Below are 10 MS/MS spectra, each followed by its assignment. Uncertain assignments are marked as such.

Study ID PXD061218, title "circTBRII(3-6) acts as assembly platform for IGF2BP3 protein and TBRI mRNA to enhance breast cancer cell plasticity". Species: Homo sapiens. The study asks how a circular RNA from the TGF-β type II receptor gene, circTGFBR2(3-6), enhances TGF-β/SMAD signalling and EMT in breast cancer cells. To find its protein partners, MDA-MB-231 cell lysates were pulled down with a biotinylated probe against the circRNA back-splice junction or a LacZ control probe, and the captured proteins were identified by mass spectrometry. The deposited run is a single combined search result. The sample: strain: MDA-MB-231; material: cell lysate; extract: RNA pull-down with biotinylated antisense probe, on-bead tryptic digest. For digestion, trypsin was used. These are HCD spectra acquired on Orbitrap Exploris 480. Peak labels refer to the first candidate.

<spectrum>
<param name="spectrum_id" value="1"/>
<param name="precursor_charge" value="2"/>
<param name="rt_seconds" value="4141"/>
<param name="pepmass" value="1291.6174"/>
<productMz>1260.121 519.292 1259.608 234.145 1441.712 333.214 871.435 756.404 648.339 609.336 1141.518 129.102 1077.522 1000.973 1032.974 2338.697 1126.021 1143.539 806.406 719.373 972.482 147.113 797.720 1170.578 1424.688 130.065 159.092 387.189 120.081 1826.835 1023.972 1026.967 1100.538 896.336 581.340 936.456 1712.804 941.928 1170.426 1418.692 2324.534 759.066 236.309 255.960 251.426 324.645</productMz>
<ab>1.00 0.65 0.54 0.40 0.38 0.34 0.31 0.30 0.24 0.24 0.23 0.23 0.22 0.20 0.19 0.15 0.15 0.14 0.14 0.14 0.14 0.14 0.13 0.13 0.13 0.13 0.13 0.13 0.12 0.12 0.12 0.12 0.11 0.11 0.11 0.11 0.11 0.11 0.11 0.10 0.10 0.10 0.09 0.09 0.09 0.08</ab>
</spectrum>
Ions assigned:
immonium F	120.081
y1-H2O	129.102
y1	147.113
immonium W	159.092
y2	234.145
y3	333.214
y4	519.292
a5	581.340
b5	609.336
y5	648.339
y6	719.373
b6	756.404
y7	806.406
b7	871.435
b8	972.482
y10-CH4SO	1077.522
b9	1100.538
y10	1141.518
prec-CH4SO²⁺	1259.608
prec-CH4SO²⁺ M+1	1260.121
y13-CH4SO	1418.692
b12-NH3	1424.688
b12	1441.712
y16	1826.835
Call: IKETHFDTQNNISTM[Oxidation]SAEWVSK (0.99)
PTMs: oxidation on M15; Taxon: Homo sapiens; Stretches of unproven order: I1-H5, N10-I12, S13-M15

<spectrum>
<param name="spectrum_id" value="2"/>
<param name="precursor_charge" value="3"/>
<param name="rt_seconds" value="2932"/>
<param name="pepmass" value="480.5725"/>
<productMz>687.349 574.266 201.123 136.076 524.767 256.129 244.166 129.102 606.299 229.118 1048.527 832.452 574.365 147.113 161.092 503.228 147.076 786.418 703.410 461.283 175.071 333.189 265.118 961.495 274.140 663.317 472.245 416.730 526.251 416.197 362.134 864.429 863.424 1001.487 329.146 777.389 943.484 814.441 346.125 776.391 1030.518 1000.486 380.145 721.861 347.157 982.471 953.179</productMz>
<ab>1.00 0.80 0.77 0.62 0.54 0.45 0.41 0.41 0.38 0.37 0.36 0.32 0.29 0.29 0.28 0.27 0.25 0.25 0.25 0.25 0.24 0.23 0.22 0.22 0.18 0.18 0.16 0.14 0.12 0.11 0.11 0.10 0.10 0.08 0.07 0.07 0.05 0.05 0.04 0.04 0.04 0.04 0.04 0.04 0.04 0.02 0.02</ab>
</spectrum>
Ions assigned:
y1-H2O	129.102
immonium Y	136.076
y1	147.113
a2	201.123
b2	229.118
y2	333.189
y9²⁺	524.767
y10²⁺	606.299
y9-H2O	1030.518
y9	1048.527
Call: VEYTAEEIATWK (0.90)
PTMs: none; Taxon: Homo sapiens; Stretches of unproven order: V1-E2, T4-T10

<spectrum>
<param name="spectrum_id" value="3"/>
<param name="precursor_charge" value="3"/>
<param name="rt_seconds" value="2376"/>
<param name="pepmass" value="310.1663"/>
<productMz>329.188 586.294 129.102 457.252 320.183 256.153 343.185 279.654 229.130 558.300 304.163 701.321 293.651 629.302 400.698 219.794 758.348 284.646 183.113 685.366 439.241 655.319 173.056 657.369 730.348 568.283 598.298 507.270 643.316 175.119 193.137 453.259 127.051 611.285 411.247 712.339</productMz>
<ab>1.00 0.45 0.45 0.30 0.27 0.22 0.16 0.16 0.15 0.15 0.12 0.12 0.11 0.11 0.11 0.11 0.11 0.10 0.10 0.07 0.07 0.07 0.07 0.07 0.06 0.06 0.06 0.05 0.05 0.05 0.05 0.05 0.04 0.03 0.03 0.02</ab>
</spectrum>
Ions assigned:
y1	175.119
prec-H2O³⁺	304.163
y6²⁺	343.185
y7²⁺	400.698
y6	685.366
Call: KDNIPEGR (0.90)
PTMs: none; Taxon: Bos taurus; Stretches of unproven order: N3-G7

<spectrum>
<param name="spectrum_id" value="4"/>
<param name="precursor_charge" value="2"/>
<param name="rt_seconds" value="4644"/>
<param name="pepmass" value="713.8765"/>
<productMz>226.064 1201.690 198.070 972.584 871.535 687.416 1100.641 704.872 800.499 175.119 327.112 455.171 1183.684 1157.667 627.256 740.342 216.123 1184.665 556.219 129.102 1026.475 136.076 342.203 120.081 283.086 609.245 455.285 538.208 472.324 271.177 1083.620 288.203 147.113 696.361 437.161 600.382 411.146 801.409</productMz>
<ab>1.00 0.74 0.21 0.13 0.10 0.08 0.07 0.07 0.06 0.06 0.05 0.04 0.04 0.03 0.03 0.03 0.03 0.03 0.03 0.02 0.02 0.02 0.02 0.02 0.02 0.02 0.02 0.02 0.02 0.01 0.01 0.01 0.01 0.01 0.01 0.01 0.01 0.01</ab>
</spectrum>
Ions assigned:
y1	175.119
y2-NH3	271.177
y2	288.203
b5-H2O	538.208
b5	556.219
b6-H2O	609.245
b6	627.256
prec-H2O²⁺	704.872
y6	800.499
y7	871.535
Call: DPDEVARLWGIR (0.90)
PTMs: none; Taxon: Homo sapiens; Stretches of unproven order: D1-V5, R7-G10

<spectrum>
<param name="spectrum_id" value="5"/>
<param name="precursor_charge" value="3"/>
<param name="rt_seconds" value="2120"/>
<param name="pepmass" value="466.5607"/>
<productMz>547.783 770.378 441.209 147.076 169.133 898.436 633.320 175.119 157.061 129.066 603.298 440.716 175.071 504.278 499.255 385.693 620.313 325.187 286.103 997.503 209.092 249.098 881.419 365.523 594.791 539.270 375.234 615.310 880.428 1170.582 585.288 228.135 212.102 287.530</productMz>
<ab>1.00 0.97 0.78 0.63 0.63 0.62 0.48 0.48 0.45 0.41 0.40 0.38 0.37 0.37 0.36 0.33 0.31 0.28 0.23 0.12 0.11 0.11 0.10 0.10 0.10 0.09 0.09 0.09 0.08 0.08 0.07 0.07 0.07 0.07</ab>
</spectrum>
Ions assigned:
a2	147.076
b2-H2O	157.061
b2	175.071
y1	175.119
internal VQ	228.135
b3-H2O	286.103
internal PVQ	325.187
y9³⁺	365.523
y3	375.234
y6²⁺	385.693
y7-H2O²⁺	440.716
y7-NH3²⁺	441.209
y8²⁺	499.255
y4	504.278
y9-NH3²⁺	539.270
y9²⁺	547.783
y10-H2O²⁺	603.298
y5-H2O	615.310
y5	633.320
y6	770.378
y7-H2O	880.428
y7	898.436
y8	997.503
Call: SSEPVQHEESIR (0.99)
PTMs: none; Taxon: Homo sapiens; Stretches of unproven order: S10-I11

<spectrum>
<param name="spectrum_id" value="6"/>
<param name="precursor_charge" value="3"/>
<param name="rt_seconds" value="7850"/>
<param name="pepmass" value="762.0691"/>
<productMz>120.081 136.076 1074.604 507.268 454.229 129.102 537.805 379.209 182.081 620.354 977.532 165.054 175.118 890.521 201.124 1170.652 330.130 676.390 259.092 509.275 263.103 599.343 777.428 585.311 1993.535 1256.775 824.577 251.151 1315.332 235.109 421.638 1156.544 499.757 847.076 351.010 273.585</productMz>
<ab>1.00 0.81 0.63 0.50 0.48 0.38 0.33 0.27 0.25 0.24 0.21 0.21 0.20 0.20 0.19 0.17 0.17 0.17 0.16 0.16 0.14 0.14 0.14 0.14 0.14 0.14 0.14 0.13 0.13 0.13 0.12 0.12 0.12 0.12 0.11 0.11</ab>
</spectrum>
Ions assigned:
y1-H2O	129.102
b2	259.092
b3	330.130
internal PGALD	454.229
y10²⁺	537.805
internal PSLTSL	599.343
y6	676.390
y7	777.428
y8	890.521
y10	1074.604
y11-NH3	1170.652
Call: EEALSNPGALDLPSLTSLLSEK (0.90)
PTMs: none; Taxon: Homo sapiens; Stretches of unproven order: L4-L12, P13-S14, S17-K22

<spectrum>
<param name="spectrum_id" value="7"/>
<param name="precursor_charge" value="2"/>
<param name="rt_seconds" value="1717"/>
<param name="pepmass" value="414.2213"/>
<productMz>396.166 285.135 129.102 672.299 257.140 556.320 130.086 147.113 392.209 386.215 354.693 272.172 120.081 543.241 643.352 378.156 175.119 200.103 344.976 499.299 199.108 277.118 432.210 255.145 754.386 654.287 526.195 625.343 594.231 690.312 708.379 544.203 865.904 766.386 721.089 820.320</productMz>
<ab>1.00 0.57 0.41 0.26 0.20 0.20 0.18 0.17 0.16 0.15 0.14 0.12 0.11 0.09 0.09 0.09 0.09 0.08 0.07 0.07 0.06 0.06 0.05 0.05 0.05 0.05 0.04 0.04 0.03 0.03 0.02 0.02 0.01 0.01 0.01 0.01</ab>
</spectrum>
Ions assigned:
y1	175.119
y2-NH3	255.145
y2	272.172
y3	386.215
y5-H2O	625.343
y5	643.352
Call: SPEKNPR (0.40); else QAELNPR (0.40)
More than one sequence is compatible with the scan.

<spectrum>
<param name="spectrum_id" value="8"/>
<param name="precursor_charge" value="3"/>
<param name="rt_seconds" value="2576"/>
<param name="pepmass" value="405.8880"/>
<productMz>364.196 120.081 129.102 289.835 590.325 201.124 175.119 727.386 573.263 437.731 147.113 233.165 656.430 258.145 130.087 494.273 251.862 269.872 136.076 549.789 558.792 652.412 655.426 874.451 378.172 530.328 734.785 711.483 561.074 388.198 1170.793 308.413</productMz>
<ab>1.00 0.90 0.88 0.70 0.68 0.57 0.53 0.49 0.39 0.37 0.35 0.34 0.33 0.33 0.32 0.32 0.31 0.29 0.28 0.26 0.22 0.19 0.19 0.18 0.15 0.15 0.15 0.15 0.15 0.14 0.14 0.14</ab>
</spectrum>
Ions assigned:
immonium F	120.081
y1	175.119
a2	201.124
y6²⁺	364.196
y7²⁺	437.731
y8²⁺	494.273
y9-H2O²⁺	549.789
y9²⁺	558.792
y5	590.325
y6	727.386
y7	874.451
Call: VEIFHETGKR (0.99)
PTMs: none; Taxon: Homo sapiens; Stretches of unproven order: E6-K9

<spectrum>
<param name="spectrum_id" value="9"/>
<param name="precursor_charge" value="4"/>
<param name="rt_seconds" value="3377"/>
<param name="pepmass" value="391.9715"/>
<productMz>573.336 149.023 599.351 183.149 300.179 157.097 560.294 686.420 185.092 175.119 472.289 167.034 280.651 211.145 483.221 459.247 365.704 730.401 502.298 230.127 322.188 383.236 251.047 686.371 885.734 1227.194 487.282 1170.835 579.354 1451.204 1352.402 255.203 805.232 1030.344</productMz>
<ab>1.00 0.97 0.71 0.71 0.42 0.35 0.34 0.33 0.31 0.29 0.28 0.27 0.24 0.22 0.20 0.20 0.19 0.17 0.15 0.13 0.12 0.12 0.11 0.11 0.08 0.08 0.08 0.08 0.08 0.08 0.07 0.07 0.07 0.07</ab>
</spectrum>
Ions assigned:
y1	175.119
b4²⁺	230.127
b5²⁺	280.651
y2	322.188
b7²⁺	365.704
b4	459.247
b5	560.294
b7	730.401
Call: DKSKTLGLEASIFR (0.90)
PTMs: none; Taxon: Homo sapiens; Stretches of unproven order: D1-K4, L6-G7, L8-I12

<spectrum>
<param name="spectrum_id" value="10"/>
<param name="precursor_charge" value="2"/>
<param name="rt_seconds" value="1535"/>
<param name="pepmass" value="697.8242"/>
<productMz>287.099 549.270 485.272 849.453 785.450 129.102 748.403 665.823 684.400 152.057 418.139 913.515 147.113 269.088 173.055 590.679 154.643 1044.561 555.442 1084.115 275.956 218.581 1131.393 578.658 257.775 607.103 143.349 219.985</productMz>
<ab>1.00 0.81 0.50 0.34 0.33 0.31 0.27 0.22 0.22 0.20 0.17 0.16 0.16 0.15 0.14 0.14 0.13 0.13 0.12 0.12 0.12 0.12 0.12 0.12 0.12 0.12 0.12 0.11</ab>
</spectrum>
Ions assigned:
y1-H2O	129.102
y1	147.113
b2	173.055
b3-H2O	269.088
b3	287.099
b4	418.139
y5-CH4SO	485.272
y5	549.270
prec-CH4SO²⁺	665.823
y7-CH4SO	684.400
y7	748.403
y8-CH4SO	785.450
y8	849.453
y9-CH4SO	913.515
Call: DGNMQTAKPSAM[Oxidation]K (0.99)
PTMs: oxidation on M12; Taxon: Homo sapiens; Stretches of unproven order: D1-G2, A7-K8, P9-M12